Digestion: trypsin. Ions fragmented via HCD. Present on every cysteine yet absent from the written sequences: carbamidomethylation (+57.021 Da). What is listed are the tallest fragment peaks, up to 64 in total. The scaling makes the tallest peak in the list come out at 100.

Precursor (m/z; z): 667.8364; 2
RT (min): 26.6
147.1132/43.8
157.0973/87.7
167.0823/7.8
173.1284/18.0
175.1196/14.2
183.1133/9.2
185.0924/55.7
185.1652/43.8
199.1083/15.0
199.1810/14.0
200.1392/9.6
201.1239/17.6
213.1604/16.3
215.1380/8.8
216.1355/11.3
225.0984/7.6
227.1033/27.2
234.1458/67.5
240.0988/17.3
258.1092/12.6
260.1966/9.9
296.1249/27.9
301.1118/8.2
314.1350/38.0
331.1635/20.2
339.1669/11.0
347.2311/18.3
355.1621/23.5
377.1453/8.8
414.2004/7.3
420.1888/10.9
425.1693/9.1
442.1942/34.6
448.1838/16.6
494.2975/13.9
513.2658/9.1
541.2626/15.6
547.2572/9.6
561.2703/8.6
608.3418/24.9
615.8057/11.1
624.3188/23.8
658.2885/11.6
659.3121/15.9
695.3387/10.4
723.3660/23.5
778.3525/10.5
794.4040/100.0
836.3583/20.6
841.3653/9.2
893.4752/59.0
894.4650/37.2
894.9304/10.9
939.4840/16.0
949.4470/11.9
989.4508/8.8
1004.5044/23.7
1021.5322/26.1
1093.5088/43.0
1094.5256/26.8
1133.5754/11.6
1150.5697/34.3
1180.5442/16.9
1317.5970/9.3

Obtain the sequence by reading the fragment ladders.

Since the precursor at m/z 667.8364 has charge 2+, its neutral mass is 1333.658 Da.

y series read C-terminus first; origin at water plus a proton (19.018):
y1 147.1132: +128.0954 = K
y2 234.1458: +87.0326 = S
y3 347.2311: +113.0853 = L/I
y4 494.2975: +147.0664 = F
y5 608.3418: +114.0443 = N
y6 723.3660: +115.0242 = D
y7 794.4040: +71.0380 = A
y8 893.4752: +99.0712 = V
y9 1021.5322: +128.0570 = Q
y10 1150.5697: +129.0375 = E
From the last y ion up to MH+: 184.10 = a gap (could be P + S, in either order)

Take a proton (1.007) as the start and read the b series from the N-terminus:
b2 185.0924: +184.0851 = a gap (could be P + S, in either order)
b3 314.1350: +129.0426 = E
b4 442.1942: +128.0592 = Q
b5 541.2626: +99.0684 = V
b(n) 841.3653: +300.1027 = a gap (could be H + Y, or N + W, in either order)

From these steps alone: <gap 184.0851>EQVADNFLSK. Any L could be I.

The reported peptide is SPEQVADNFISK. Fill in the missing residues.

184.0851 Da is SP, whose residues add up to 184.085.
The peptide's calculated mass is 1333.651 Da.

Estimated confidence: 99%
Fragment ions: y1 147.1132, y2 234.1458, y3 347.2311, y4 494.2975, y5 608.3418, y6 723.3660, y7 794.4040, y8 893.4752, y9 1021.5322, y10 1150.5697, y11 2+ 624.3188, b2 185.0924, b3 314.1350, b4 442.1942, b5 541.2626, b8 841.3653, y2-H2O 216.1355, y9-NH3 1004.5044, y11-NH3 2+ 615.8057, b2-H2O 167.0823, b3-H2O 296.1249, b4-NH3 425.1693, a2 157.0973, a4 414.2004, a5 513.2658, int IS-CO 173.1284, int IS-H2O 183.1133, int PE-CO 199.1083, int IS 201.1239, int PE 227.1033, int EQ-H2O 240.0988, int EQ 258.1092, int PEQ 355.1621, int DNF 377.1453, int ADNF 448.1838